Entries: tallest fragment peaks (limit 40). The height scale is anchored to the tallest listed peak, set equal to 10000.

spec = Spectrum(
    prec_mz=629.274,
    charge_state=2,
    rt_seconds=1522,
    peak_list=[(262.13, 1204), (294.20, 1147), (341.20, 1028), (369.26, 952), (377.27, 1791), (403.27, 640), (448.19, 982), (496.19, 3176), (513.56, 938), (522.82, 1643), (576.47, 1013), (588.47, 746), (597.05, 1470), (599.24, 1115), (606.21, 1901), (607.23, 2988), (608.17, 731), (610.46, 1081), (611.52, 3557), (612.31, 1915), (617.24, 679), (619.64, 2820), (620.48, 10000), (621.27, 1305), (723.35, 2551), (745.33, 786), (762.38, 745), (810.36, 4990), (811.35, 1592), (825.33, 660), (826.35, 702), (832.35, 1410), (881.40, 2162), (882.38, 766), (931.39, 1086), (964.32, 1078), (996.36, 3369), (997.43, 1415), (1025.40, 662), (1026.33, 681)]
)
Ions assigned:
294.20	y2
496.19	y4
723.35	y6
810.36	y7
881.40	y8
996.36	y9
262.13	b2
377.27	b3
448.19	b4
762.38	b7
964.32	b9
606.21	y5-H2O
607.23	y5-NH3
617.24	b6-NH3
745.33	b7-NH3
832.35	b8-NH3
620.48	precursor-H2O^2
608.17	y5-NH3 iso1
811.35	y7 iso1
882.38	y8 iso1
997.43	y9 iso1
Hits:
- FNDASVQSDM(+15.99)K - confident
Modified residues: oxidation on M10
Formula: C51H80N14O21S
Calculated mass: 1256.5343 Da
Bonds covered: 6 of 10
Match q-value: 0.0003
Order not shown by the fragments: F1-N2, V6-Q7, S8-D9, M10-K11

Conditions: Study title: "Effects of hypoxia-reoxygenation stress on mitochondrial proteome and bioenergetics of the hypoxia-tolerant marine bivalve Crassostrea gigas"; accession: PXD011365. Sample organism: Magallana gigas. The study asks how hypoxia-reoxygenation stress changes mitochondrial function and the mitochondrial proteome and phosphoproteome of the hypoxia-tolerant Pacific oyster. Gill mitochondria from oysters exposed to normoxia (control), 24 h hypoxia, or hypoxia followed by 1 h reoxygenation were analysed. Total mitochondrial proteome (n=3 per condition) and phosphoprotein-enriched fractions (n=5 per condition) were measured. Protease used: trypsin. Fragmentation type: CID. Expect fragment mass errors of up to 0.5 m/z.